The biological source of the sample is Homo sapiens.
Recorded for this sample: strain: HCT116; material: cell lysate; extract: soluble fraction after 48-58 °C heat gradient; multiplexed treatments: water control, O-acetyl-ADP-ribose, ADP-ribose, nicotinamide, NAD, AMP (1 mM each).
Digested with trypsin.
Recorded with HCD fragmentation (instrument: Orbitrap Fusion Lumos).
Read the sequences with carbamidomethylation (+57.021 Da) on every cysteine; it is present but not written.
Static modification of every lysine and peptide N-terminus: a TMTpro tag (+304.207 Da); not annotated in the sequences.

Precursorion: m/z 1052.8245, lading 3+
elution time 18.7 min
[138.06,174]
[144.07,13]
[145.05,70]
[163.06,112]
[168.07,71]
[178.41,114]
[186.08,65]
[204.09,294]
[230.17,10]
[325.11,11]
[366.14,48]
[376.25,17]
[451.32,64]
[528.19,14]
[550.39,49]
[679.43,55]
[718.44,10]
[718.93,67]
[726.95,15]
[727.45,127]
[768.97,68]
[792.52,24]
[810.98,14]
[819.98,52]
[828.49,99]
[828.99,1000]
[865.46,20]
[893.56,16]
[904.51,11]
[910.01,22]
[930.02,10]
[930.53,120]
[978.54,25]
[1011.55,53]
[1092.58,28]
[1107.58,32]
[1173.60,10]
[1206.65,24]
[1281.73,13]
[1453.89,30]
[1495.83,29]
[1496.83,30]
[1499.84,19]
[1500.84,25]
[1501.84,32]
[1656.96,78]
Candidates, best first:
* AN[Glycan:HexNAc2Hex8]ATIEVK: fairly high
Precursor mass error: -3.0 ppm
Cleavages seen: 6 of 7
Protein's organism: Homo sapiens
Measured neutral mass: 3155.452 Da
Residues the ladder does not order: N2-A3
Identified fragments: 138.06 (ox HexNAc fragment), 144.07 (ox HexNAc fragment), 168.07 (ox HexNAc-2H2O), 186.08 (ox HexNAc-H2O), 204.09 (ox HexNAc), 366.14 (ox HexHexNAc), 376.25 (b1), 451.32 (y1), 528.19 (ox Hex2HexNAc), 550.39 (y2), 679.43 (y3), 727.45 (Y0(2+)), 792.52 (y4), 828.99 (Y1(2+)), 893.56 (y5), 904.51 (b6), 930.53 (Y2(2+)), 1011.55 (Y3(2+)), 1092.58 (Y4(2+)), 1173.60 (Y5(2+)), 1453.89 (Y0), 1656.96 (Y1)